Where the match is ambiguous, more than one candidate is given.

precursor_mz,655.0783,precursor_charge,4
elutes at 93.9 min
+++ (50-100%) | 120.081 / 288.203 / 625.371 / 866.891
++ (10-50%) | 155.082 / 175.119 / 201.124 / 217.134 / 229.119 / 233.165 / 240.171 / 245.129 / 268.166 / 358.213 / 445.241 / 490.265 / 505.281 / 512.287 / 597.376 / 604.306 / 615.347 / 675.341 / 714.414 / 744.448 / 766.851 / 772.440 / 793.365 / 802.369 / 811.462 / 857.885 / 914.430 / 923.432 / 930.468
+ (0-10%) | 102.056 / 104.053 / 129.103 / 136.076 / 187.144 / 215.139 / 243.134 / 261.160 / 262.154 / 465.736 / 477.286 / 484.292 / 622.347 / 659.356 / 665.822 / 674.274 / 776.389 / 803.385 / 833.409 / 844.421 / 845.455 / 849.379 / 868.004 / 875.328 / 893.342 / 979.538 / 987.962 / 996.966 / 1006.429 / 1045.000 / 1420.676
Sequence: PGIPFLFLEASDRDEPGTANSDLR - 0.99
Modifications: none
Calculated monoisotopic mass: 2616.2820 Da
Mass error: +0.8 ppm
Share of listed intensity explained: 81%
Bond coverage: 17 of 23
Species: Homo sapiens
Order taken from the database: P1-G2, P4-F5, S11-D12, R13-E15, S21-D22
What each peak is:
- 102.056: Imm-E
- 120.081: Imm-F
- 155.082: b2
- 175.119: y1
- 201.124: internal-DL-28
- 215.139: internal-LE-28
- 217.134: internal-PF-28
- 229.119: internal-DL
- 233.165: internal-FL-28
- 240.171: a3
- 243.134: internal-LE
- 245.129: internal-PF
- 261.160: internal-FL
- 268.166: b3
- 288.203: y2
- 358.213: internal-IPF
- 465.736: y9^2
- 484.292: a5
- 490.265: y4
- 505.281: internal-PFLF
- 512.287: b5
- 597.376: a6
- 604.306: y5
- 625.371: b6
- 665.822: y12^2
- 675.341: y6
- 744.448: a7
- 766.851: y14^2
- 772.440: b7
- 776.389: y7
- 793.365: y15-18^2
- 802.369: y15^2
- 833.409: y8
- 844.421: b15^2
- 857.885: y16-18^2
- 866.891: y16^2
- 914.430: y17-18^2
- 923.432: y17^2
- 930.468: y9
- 987.962: y18-18^2
- 996.966: y18^2
- 1045.000: y19-17^2

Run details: Species of origin: Homo sapiens. Experimental condition: material: kidney tissue; method: LC-MS/MS, Q Exactive HF. Enzyme used for proteolysis: trypsin. Method used for fragmentation: HCD.